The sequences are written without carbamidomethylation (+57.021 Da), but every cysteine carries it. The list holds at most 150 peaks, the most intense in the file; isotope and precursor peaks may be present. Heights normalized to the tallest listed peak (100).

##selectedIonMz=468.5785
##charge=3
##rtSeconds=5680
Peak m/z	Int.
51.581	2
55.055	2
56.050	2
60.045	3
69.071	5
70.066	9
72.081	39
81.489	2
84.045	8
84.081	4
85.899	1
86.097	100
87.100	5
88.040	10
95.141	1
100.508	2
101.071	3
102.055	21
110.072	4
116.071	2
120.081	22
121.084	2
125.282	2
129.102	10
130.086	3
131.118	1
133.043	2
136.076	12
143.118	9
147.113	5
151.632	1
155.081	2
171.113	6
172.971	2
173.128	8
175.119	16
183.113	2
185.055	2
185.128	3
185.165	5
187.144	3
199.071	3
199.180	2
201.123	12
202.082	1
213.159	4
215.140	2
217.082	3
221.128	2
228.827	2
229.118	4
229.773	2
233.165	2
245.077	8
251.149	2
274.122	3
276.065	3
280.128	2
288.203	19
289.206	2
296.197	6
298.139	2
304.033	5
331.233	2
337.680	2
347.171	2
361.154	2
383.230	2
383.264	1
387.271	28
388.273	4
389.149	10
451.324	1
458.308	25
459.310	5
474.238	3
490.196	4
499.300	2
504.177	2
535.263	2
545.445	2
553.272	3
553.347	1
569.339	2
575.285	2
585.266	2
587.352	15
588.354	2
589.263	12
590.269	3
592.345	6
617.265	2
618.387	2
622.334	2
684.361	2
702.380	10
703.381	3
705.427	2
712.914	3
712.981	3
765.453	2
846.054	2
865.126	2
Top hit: VTLCDIDEAVIR, 99%
Modifications: only the fixed ones | Theoretical neutral mass: 1402.7126 Da | Error: +0.8 ppm | Share of listed intensity explained: 70% | Bond coverage: 9 of 11 | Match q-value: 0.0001 | From protein: Spermidine synthase (CNAG_03476, J9VTF4) | Location: 114-125 | Organism: Cryptococcus neoformans | Measured neutral mass: 1402.714 Da
Matched peaks: 86.097 -> Imm-L/I, 72.081 -> Imm-V, 387.271 -> y3, 458.308 -> y4, 102.055 -> Imm-E, 288.203 -> y2, 175.119 -> y1, 587.352 -> y5, 201.123 -> b2, 589.263 -> b5, 88.040 -> Imm-D, 702.380 -> y6, 389.149 -> int. LCD, 143.118 -> int. AV-CO, 245.077 -> int. DE, 84.045 -> Imm-E-H2O, 173.128 -> a2, 296.197 -> b3-H2O, 171.113 -> int. AV, 185.165 -> int. VI-CO, 87.100 -> Imm-L/I+i, 459.310 -> y4+i, 229.118 -> int. DI, 388.273 -> y3+i, 490.196 -> int. TLCD, 213.159 -> int. VI, 217.082 -> int. DE-CO, 276.065 -> int. CD, 474.238 -> b4, 187.144 -> int. TL-CO, 274.122 -> int. LC, 703.381 -> y6+i, 590.269 -> b5+i, 183.113 -> b2-H2O, 588.354 -> y5+i, 289.206 -> y2+i, 133.043 -> Imm-C(cam), 215.140 -> int. TL, 504.177 -> int. CDID, 684.361 -> y6-H2O, 569.339 -> y5-H2O

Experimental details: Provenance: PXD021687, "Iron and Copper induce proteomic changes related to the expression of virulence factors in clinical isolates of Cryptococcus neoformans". In terms of species, the sample is from Cryptococcus neoformans VNI. Sample conditions: strain: clinical isolate 2807 (VNI); material: cytoplasmic protein extract of yeast cells; medium: minimal medium. Proteolytic enzyme: trypsin. Mass spectrometer used: Q Exactive HF.